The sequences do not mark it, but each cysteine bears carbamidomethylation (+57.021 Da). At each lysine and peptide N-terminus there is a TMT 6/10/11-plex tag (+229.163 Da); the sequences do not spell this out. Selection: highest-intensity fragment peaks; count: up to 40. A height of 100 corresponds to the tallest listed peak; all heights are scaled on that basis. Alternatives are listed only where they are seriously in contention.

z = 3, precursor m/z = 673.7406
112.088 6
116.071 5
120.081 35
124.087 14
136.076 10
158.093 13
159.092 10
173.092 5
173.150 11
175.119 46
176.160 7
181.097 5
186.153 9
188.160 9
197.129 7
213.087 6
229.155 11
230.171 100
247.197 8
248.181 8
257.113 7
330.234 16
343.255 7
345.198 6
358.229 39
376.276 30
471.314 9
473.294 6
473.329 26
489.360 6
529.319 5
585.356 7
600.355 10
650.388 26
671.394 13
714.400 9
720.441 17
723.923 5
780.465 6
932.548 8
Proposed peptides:
1) QINEIKDFLLTAR (99%)
Mods: only the fixed ones
Elemental formula: C86[13C]8H157N21[15N]2O25
Monoisotopic mass: 2018.1930 Da
Share of listed intensity explained: 57%
Bonds covered: 8 of 12
Protein: 60S ribosomal protein L38 (EMIHUDRAFT_356928, R1BUR3)
Residues: 3-15
Protein's organism: Emiliania huxleyi
Ions assigned: 112.088 is imm R-NH3, 120.081 is imm F, 158.093 is y1-NH3, 175.119 is y1, 230.171 is tag ion, 330.234 is a1, 358.229 is b1, 471.314 is b2, 585.356 is b3, 650.388 is b7++, 714.400 is b4, 720.441 is y6, 723.923 is b8++, 780.465 is b9++

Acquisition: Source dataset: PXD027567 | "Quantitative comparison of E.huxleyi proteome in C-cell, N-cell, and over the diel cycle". Taxonomy: Emiliania huxleyi. Proteins were subjected to digestion with trypsin. For these measurements the instrument was Q Exactive HF and fragmentation was done by HCD.